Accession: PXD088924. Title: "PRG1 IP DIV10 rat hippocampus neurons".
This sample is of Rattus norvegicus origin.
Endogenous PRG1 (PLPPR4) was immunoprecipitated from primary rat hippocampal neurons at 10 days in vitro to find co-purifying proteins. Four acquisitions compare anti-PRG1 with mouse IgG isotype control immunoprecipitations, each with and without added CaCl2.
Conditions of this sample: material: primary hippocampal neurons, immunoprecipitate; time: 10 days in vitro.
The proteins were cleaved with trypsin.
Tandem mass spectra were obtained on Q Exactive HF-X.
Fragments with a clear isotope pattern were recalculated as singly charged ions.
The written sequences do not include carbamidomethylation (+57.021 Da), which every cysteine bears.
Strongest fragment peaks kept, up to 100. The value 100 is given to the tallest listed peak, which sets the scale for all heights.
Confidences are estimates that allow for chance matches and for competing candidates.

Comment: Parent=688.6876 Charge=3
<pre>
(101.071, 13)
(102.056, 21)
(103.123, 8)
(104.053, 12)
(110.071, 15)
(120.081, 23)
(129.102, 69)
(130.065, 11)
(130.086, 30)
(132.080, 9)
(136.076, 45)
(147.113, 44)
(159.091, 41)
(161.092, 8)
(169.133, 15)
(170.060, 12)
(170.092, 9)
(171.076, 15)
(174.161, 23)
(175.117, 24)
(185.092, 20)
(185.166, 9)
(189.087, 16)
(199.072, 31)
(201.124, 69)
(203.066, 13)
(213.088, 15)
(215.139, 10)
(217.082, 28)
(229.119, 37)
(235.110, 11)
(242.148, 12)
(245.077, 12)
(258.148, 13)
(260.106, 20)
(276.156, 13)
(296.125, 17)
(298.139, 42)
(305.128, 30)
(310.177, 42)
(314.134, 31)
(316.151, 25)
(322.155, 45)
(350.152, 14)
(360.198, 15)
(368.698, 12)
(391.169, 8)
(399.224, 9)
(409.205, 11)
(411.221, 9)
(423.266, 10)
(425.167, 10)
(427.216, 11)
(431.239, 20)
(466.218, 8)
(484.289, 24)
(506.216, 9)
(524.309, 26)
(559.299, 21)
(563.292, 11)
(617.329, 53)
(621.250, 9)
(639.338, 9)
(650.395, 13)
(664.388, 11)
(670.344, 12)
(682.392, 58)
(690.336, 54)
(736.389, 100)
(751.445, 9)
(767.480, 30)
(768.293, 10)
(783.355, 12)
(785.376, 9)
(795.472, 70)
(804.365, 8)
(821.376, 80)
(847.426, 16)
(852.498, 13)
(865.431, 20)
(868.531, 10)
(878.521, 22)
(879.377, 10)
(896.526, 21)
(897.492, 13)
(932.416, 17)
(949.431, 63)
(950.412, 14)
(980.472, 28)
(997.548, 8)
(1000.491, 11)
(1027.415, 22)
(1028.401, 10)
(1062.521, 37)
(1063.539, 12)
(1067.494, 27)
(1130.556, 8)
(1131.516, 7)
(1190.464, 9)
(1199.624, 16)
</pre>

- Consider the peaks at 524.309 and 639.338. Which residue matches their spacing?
  Gap 115.029: aspartate (D), residue mass 115.027.

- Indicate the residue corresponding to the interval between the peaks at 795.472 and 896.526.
  The gap is 101.054, which matches threonine (T), residue mass 101.048.

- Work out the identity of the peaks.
  102.06 immonium E; 129.10 y1-H2O; 130.09 y1-NH3; 136.08 immonium Y; 147.11 y1; 201.12 a2; 229.12 b2; 296.13 internal-PDT-H2O; 310.18 y2; 314.13 internal-PDT; 368.70 y6 2+; 423.27 y3; 484.29 b4; 524.31 y4; 639.34 y5; 664.39 b6-H2O; 682.39 b6; 736.39 y6; 767.48 a7; 795.47 b7; 847.43 y7-H2O; 865.43 y7; 868.53 a8; 878.52 b8-H2O; 896.53 b8; 980.47 y8; 1067.49 y9; 1199.62 b11

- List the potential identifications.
  - DLVRPTITTSDEPDTLYK (0.99)

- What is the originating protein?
  Small ribosomal subunit protein uS10m (rCG_43664, A6JIK8), residues 16 to 33 (shared; other genes: 1).

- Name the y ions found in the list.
  y1, y2, y3, y4, y5, y6, y7, y8 and y9.

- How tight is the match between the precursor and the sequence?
  The calculated m/z comes out at 688.6880, for an error of -0.6 ppm.